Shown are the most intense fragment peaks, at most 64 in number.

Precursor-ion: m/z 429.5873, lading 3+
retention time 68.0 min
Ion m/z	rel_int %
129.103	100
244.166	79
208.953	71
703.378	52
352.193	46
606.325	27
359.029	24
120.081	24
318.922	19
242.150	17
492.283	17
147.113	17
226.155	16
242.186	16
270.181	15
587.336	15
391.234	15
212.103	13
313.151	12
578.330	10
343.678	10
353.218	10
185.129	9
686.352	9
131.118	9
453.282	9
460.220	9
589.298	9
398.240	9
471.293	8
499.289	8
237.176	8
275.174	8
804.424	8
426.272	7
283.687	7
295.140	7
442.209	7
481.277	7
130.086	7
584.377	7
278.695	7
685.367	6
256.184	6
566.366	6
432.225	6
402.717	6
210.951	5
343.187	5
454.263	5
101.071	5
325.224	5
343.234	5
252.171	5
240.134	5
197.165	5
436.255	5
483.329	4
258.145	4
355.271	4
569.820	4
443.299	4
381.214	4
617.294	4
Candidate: IKLQTPNTFPK
Assignment confidence: 99%
Modified residues: none
Molecular formula: C60H99N15O16
Matched intensity: 68%
Cleavages seen: 10 of 10
From protein: Nucleolar and coiled-body phosphoprotein 1 (NOLC1, Q14978)
Location: 603-613
Measured neutral mass: 1285.740 Da
Residues whose order the peaks leave open: none
Peak assignments: 147.11 = y1 | 244.17 = y2 | 391.23 = y3 | 492.28 = y4 | 606.33 = y5 | 703.38 = y6 | 352.19 = y6^2 | 804.42 = y7 | 402.72 = y7^2 | 587.34 = y10^2 | 242.19 = b2 | 355.27 = b3 | 483.33 = b4 | 584.38 = b5 | 398.24 = b7^2 | 129.10 = y1-H2O | 130.09 = y1-NH3 | 226.16 = y2-H2O | 589.30 = y5-NH3 | 685.37 = y6-H2O | 686.35 = y6-NH3 | 343.19 = y6-H2O^2 | 343.68 = y6-NH3^2 | 578.33 = y10-H2O^2 | 566.37 = b5-H2O | 283.69 = b5-H2O^2 | 212.10 = internal PN | 242.15 = internal LQ | 295.14 = internal TPN-H2O | 313.15 = internal TPN | 460.22 = internal PNTF | 471.29 = internal KLQT | 101.07 = Imm-Q | 120.08 = Imm-F

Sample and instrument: Sampled organism(s): Homo sapiens. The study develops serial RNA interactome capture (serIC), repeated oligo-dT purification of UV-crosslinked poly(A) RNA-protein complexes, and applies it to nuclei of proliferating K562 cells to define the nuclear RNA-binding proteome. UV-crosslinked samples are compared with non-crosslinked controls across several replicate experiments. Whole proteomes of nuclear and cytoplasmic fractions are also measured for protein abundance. Experimental condition: strain: K562; material: nuclear fraction; extract: total protein; method: nanoLC-MS/MS Q Exactive Plus, data-dependent. Enzyme: trypsin. Fragmentation by HCD.